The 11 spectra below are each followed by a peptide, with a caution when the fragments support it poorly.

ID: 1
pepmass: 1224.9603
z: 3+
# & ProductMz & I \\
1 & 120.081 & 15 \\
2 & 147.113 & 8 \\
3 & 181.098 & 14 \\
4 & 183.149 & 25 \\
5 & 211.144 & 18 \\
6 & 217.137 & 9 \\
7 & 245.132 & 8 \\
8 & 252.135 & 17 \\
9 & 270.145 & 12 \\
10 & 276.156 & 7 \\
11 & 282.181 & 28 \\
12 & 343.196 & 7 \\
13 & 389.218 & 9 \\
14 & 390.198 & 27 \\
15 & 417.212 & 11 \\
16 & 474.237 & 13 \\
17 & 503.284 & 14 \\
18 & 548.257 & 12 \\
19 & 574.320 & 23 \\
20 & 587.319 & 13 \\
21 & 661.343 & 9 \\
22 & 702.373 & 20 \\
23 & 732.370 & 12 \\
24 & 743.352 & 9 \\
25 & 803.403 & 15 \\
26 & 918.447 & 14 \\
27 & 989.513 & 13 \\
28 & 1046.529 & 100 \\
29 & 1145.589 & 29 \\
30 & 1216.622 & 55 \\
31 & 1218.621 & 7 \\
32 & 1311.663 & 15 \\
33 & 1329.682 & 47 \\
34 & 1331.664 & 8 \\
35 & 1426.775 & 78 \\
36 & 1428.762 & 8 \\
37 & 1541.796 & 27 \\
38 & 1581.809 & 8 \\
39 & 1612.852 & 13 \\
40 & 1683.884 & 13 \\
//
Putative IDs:
  LMSAAIDTLGDQLPTAFMIAADPIAVGC[+71.0371]LQALNEK - 90%
Species: Bacillus subtilis
Fragment matches: imm(F) at 120.08; y1 at 147.11; int LP-CO at 183.15; int LP at 211.14; a2 at 217.14; b2 at 245.13; int PTA-H2O at 252.14; int PTA at 270.15; y2 at 276.16; int PIA at 282.18; int SAAI at 343.20; y3 at 390.20; int PTAF at 417.21; b5 at 474.24; y4 at 503.28; int PTAFM at 548.26; y5 at 574.32; b6 at 587.32; int PTAFMI at 661.34; y6 at 702.37; b8 at 803.40; y8 at 989.51; y9 at 1046.53; y10 at 1145.59; y11 at 1216.62; b13-H2O at 1311.66; b13 at 1329.68; y13 at 1426.78; y14 at 1541.80; b16-NH3 at 1581.81; y15 at 1612.85; y16 at 1683.88

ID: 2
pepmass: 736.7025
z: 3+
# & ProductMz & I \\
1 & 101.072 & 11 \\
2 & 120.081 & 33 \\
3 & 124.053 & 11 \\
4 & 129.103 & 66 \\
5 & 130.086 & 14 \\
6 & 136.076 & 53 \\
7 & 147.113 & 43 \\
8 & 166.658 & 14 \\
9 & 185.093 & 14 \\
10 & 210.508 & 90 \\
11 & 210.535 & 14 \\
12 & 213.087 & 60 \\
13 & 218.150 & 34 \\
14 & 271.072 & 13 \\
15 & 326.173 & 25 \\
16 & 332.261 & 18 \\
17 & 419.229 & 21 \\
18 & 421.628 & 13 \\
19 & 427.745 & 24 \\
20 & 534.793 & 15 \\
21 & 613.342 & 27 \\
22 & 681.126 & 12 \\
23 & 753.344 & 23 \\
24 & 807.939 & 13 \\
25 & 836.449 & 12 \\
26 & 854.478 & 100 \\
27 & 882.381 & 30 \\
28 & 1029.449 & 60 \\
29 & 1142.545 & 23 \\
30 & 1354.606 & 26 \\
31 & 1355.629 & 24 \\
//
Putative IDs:
  KGVRGDIQPDLFENEYEAK - 90%
Elemental formula: C97H150N26O33; Error: -0.1 ppm; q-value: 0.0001; Species: Bacillus subtilis
Fragment matches: imm(Q) at 101.07; imm(F) at 120.08; y1-H2O at 129.10; y1-NH3 at 130.09; imm(Y) at 136.08; y1 at 147.11; int PD-CO at 185.09; int PD at 213.09; y2 at 218.15; int PDL at 326.17; b8-NH3++ at 419.23; b8++ at 427.75; b6 at 613.34; y6 at 753.34; b8 at 854.48; y7 at 882.38; y8 at 1029.45; y9 at 1142.55; y11 at 1354.61

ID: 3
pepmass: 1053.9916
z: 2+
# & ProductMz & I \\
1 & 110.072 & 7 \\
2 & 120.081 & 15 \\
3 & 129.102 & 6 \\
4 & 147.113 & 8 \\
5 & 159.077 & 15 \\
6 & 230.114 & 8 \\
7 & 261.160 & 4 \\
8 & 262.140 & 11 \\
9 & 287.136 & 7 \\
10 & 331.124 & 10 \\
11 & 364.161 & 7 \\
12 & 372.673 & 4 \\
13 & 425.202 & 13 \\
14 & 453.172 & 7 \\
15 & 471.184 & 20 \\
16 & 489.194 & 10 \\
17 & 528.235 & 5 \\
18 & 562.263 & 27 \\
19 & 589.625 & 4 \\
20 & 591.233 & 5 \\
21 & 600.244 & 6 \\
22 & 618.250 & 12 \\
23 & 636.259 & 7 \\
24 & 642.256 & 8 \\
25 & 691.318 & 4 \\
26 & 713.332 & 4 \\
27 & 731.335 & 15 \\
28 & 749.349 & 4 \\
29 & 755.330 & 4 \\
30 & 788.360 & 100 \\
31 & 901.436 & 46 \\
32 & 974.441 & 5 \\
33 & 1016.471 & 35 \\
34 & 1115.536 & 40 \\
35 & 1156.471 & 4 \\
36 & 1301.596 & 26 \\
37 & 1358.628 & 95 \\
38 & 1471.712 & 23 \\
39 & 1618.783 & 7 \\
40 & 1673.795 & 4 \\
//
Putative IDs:
  TGAGSDFLGWVDLPEHYDK - 99%
Elemental formula: C96H135N23O31; Error: -0.4 ppm; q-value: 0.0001; Species: Bacillus subtilis
Fragment matches: imm(H) at 110.07; imm(F) at 120.08; y1-H2O at 129.10; y1 at 147.11; b2 at 159.08; b3 at 230.11; int FL at 261.16; y2 at 262.14; b4 at 287.14; int AGSD at 331.12; int PEH at 364.16; y3 at 425.20; b6-H2O at 471.18; b6 at 489.19; y4 at 562.26; b7-H2O at 618.25; b7 at 636.26; int PEHYD at 642.26; y5 at 691.32; b8-H2O at 731.34; b8 at 749.35; y6 at 788.36; y7 at 901.44; b10-H2O at 974.44; y8 at 1016.47; y9 at 1115.54; y10 at 1301.60; y11 at 1358.63; y12 at 1471.71; y13 at 1618.78

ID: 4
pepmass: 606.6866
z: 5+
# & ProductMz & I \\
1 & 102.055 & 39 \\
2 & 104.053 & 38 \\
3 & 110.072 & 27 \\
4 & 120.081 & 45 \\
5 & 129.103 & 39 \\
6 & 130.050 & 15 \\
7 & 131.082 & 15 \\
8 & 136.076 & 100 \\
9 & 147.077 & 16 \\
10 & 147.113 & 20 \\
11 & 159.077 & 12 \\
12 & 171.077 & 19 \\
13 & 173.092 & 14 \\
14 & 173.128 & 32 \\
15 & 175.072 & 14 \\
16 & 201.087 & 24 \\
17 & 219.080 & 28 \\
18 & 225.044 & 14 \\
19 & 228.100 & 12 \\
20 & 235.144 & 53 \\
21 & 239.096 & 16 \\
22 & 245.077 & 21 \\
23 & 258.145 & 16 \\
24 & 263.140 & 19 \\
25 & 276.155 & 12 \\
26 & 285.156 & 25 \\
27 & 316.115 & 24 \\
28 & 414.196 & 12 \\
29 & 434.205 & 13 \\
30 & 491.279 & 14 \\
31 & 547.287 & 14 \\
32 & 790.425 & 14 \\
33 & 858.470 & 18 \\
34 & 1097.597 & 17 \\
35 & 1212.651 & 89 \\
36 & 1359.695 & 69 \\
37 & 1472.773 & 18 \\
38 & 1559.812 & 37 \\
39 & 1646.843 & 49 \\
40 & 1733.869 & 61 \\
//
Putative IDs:
  YVNGLESSAEDMSSSLFDAHVKKEEEK - 90%
Elemental formula: C129H201N33O49S; Error: -0.2 ppm; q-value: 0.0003; Species: Bacillus subtilis
Fragment matches: imm(E) at 102.06; imm(M) at 104.05; imm(H) at 110.07; imm(F) at 120.08; y1-H2O at 129.10; int SA-CO at 131.08; imm(Y) at 136.08; int SS-CO at 147.08; y1 at 147.11; int SA at 159.08; int AE-CO at 173.09; int SS at 175.07; int AE at 201.09; int MS at 219.08; a2 at 235.14; int ED at 245.08; y2-H2O at 258.15; b2 at 263.14; y2 at 276.16; int NGL at 285.16; int AED at 316.12; int NGLE at 414.20; b4 at 434.21; b5 at 547.29; y6 at 790.43; y9 at 1097.60; y11 at 1359.70; y12 at 1472.77; y13 at 1559.81; y14 at 1646.84; y15 at 1733.87

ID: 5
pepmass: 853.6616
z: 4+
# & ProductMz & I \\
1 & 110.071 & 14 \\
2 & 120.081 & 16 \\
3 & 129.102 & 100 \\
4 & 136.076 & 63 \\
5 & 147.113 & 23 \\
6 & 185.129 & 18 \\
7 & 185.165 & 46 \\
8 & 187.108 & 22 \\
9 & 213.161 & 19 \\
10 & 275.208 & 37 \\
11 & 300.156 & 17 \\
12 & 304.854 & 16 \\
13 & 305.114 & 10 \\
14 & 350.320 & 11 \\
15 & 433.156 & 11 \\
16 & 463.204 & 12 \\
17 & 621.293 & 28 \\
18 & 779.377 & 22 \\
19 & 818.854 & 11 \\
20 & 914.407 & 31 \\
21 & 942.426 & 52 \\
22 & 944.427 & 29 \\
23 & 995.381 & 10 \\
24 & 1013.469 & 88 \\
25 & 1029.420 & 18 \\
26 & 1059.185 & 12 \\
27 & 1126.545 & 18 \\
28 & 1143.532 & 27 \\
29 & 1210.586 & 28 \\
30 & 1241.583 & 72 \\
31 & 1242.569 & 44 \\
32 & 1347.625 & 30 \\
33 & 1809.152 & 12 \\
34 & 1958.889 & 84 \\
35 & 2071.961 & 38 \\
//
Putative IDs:
  VLDEHANYALDVLADMFFHSTFDENELKK - 90%
Elemental formula: C154H227N37O49S; Error: +1.3 ppm; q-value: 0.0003; Species: Bacillus subtilis
Fragment matches: imm(H) at 110.07; imm(F) at 120.08; y1-H2O at 129.10; imm(Y) at 136.08; y1 at 147.11; int AL at 185.13; a2 at 185.17; b2 at 213.16; y2 at 275.21; int ALD at 300.16; b8-NH3++ at 463.20; b11++ at 621.29; b7 at 779.38; b8 at 942.43; y15++ at 944.43; b9 at 1013.47; b10 at 1126.55; y19++ at 1143.53; y10 at 1210.59; b11 at 1241.58; y16 at 1958.89; y17 at 2071.96

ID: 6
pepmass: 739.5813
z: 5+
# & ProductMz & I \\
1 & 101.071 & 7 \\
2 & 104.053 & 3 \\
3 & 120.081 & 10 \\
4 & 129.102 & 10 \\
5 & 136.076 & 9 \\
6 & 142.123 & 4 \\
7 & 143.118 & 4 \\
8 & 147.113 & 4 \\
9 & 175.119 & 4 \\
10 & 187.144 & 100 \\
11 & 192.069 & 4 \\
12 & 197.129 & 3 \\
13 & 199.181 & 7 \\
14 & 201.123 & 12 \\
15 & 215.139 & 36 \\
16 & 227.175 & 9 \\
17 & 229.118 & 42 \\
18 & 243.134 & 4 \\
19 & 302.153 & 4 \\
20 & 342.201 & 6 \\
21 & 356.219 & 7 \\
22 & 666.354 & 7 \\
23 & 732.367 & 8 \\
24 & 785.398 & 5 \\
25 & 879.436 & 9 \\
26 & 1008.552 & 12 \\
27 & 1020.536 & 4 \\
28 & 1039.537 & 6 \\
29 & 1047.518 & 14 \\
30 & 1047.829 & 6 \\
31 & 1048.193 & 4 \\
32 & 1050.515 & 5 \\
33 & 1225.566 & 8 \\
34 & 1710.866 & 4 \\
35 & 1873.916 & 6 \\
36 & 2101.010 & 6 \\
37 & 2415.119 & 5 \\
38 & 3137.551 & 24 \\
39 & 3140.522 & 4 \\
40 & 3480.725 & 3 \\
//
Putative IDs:
  TIVEIPAGKLEKGEEPEYTALRELEEETGYTAK - 60%
Fragment matches: y1-H2O at 129.10; imm(Y) at 136.08; y1 at 147.11; a2 at 187.14; b2-H2O at 197.13; y2-NH3 at 201.12; b2 at 215.14; int VE at 229.12; int EI at 243.13; int IVE at 342.20; y18++ at 1050.52; y15 at 1710.87; y16 at 1873.92; y21 at 2415.12

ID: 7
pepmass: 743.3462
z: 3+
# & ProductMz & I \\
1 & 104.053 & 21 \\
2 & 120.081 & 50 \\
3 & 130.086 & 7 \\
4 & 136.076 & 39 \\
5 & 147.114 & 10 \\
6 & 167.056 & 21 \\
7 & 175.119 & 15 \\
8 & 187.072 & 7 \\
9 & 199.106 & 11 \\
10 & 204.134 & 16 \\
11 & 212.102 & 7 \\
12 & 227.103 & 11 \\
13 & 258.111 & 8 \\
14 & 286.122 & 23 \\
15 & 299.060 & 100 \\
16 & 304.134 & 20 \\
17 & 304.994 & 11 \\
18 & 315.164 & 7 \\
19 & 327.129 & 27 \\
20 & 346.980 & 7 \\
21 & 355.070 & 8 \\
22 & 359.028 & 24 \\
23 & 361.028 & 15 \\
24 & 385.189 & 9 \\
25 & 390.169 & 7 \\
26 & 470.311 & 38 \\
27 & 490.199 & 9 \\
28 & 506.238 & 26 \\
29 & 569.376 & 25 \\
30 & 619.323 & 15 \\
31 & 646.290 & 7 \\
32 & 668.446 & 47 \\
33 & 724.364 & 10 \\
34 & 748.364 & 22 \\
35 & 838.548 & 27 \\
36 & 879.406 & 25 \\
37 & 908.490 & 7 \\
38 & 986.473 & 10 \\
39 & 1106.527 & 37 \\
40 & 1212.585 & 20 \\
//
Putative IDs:
  ATMMVPNDYVGAVMELC[+71.0371]QGK - 90%
Species: Bacillus subtilis
Fragment matches: imm(M) at 104.05; y1-NH3 at 130.09; imm(Y) at 136.08; y1 at 147.11; y2 at 204.13; b3-H2O at 286.12; b3 at 304.13; y3-NH3 at 315.16; int PND at 327.13; y4 at 506.24; y5 at 619.32; y6 at 748.36; y7 at 879.41; y10 at 1106.53

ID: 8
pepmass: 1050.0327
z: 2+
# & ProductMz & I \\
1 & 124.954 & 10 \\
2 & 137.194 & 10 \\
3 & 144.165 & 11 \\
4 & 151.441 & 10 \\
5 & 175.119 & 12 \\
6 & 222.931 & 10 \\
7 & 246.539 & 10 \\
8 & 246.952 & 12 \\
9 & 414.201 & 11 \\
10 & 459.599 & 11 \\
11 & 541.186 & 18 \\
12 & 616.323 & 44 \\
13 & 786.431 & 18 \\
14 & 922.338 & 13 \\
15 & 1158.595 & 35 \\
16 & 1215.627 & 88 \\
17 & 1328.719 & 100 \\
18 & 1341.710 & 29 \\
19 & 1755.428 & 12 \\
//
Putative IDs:
  EEDGQLVLGPFQGLPAC[+71.0371]VR - 90%
Species: Bacillus subtilis
Fragment matches: y1 at 175.12; int DGQL at 414.20; b5-H2O at 541.19; y5 at 616.32; y7 at 786.43; y10 at 1158.60; y11 at 1215.63; y12 at 1328.72

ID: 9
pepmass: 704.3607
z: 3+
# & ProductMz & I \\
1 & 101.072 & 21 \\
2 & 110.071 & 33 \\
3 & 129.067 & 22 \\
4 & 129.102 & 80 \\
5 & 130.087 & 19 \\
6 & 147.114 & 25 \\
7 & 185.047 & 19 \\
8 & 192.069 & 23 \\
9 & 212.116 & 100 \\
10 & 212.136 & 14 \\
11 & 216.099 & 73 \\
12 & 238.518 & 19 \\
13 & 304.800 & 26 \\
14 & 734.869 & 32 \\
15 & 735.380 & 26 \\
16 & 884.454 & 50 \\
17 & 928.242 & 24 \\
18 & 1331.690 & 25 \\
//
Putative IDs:
  TNQTVVHEDNAAIRGMINK - 90%
Elemental formula: C87H147N29O30S; Error: +0.6 ppm; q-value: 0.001; Species: Bacillus subtilis
Fragment matches: imm(Q) at 101.07; imm(H) at 110.07; y1-H2O at 129.10; y1-NH3 at 130.09; y1 at 147.11; b2 at 216.10; y13++ at 734.87; y16++ at 884.45; y12 at 1331.69

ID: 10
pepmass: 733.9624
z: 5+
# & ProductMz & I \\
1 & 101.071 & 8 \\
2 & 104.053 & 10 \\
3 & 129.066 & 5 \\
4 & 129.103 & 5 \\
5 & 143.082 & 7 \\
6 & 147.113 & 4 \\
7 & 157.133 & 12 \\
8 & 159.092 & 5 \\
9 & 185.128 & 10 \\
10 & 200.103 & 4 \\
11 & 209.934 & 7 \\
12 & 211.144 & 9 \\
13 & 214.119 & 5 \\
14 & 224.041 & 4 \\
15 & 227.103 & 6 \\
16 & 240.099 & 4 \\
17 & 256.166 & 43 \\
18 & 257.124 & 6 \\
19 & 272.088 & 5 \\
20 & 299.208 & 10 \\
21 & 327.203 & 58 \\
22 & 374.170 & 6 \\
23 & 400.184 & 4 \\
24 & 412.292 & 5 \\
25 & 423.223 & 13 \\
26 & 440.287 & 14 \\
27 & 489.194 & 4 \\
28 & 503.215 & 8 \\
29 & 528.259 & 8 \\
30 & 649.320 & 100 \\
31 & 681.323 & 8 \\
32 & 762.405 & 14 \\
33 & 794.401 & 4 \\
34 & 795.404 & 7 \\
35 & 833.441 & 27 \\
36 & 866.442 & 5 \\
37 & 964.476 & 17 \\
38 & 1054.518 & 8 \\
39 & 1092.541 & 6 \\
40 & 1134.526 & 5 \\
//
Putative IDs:
  AALAIGADGVMAEVHPDPSVALSDSAQQMAIPEFEK - 90%
Elemental formula: C159H253N41O54S2; Error: +0.1 ppm; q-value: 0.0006; Species: Bacillus subtilis
Fragment matches: imm(Q) at 101.07; imm(M) at 104.05; int GA at 129.07; y1-H2O at 129.10; b2 at 143.08; y1 at 147.11; int AL-CO at 157.13; int AL at 185.13; int AQ at 200.10; int IP at 211.14; int PE at 227.10; b3 at 256.17; int QQ at 257.12; a4 at 299.21; b4 at 327.20; int PEF at 374.17; a5 at 412.29; y3 at 423.22; b5 at 440.29; int PEFE at 503.22; y5 at 649.32; y12-NH3++ at 681.32; y6 at 762.41; y7 at 833.44; y8 at 964.48; y9 at 1092.54

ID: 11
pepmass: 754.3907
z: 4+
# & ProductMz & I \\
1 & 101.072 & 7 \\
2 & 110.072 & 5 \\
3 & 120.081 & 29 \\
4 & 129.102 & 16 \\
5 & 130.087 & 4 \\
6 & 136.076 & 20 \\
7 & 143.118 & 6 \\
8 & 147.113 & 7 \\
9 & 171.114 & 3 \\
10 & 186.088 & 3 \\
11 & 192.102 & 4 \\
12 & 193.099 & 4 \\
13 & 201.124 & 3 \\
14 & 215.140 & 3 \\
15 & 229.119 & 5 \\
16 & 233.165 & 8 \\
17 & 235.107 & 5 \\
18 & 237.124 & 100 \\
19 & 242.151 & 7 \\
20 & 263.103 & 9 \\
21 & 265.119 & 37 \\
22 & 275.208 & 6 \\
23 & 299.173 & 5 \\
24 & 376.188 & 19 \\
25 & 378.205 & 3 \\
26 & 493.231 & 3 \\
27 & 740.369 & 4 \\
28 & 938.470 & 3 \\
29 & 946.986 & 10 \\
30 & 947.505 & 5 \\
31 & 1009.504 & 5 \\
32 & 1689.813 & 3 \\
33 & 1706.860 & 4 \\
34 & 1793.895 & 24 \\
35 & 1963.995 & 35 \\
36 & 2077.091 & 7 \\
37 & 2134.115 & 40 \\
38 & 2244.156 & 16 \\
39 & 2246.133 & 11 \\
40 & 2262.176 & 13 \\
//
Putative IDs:
  TYLDFIQGIAVSNLGHC[+71.0371]HEAVTEAVKK - 90%
Species: Bacillus subtilis
Fragment matches: imm(Q) at 101.07; imm(H) at 110.07; imm(F) at 120.08; y1-H2O at 129.10; y1-NH3 at 130.09; imm(Y) at 136.08; int GI-CO at 143.12; y1 at 147.11; int GI at 171.11; int QG at 186.09; int VT at 201.12; int LD at 229.12; int DF-CO at 235.11; a2 at 237.12; int IQ at 242.15; int DF at 263.10; b2 at 265.12; y2 at 275.21; int IQG at 299.17; int LDF at 376.19; b3 at 378.21; b4 at 493.23; y13++ at 740.37; b8 at 938.47; y17++ at 946.99; y15 at 1706.86; y16 at 1793.90; y18 at 1964.00; y19 at 2077.09; y20 at 2134.12; y21-H2O at 2244.16; y21 at 2262.18

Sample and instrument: The specimen is from Bacillus subtilis subsp. subtilis str. 168. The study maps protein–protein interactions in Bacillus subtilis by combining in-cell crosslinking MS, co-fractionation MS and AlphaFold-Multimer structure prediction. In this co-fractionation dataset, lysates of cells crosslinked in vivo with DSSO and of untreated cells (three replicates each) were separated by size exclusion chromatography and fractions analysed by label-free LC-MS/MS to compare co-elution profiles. Proteolysis: trypsin. Tandem mass spectra were obtained on Q Exactive.